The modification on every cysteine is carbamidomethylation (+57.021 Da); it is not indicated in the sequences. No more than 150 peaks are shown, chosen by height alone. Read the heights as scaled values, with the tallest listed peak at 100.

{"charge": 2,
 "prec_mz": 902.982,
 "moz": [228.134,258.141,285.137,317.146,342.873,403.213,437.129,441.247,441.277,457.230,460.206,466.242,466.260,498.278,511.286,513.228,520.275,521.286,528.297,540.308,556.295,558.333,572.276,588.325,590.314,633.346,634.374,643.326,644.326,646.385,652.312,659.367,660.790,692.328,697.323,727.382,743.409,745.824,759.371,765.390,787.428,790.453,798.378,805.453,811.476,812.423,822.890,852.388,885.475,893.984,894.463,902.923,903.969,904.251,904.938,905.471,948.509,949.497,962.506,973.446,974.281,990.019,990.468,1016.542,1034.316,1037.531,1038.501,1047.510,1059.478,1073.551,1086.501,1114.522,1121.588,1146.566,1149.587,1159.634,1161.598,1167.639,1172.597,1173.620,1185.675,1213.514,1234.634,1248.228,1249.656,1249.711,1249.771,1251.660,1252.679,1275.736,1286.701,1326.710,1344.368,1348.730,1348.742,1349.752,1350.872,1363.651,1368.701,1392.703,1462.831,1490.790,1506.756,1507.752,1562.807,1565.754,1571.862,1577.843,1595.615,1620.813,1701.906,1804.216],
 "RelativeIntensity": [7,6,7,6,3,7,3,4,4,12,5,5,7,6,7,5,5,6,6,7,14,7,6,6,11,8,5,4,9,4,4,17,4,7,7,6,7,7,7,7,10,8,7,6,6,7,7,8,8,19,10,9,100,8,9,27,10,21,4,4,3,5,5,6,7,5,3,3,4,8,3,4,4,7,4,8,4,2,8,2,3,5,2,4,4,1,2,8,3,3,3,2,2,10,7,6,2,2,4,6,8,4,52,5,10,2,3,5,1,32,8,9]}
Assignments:
520.275  y5
633.346  y6 +L
948.509  y9 +SEV
1249.656  y11 +SK(+86.04)
1348.730  y12 +V
457.230  b4
556.295  b5 +V
643.326  b6 +S
1073.551  b9 +K(+86.04)SE
1172.597  b10 +V
466.242  y9-NH3++
528.297  a5
893.984  precursor-H2O++
894.463  precursor-NH3++
Plausible peptides:
* LDDLVSK(+86.04)SEVLGTQSK (weak, 40%)
* none of these (weak, 60%)
Observed mass: 1803.949 Da

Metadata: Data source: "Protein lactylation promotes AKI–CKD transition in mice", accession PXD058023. The sample originates from Mus musculus. The digestion used trypsin. Data acquired on timsTOF Pro. The peak lists were processed by MaxQuant, which moves fragments of known charge to their 1+ m/z.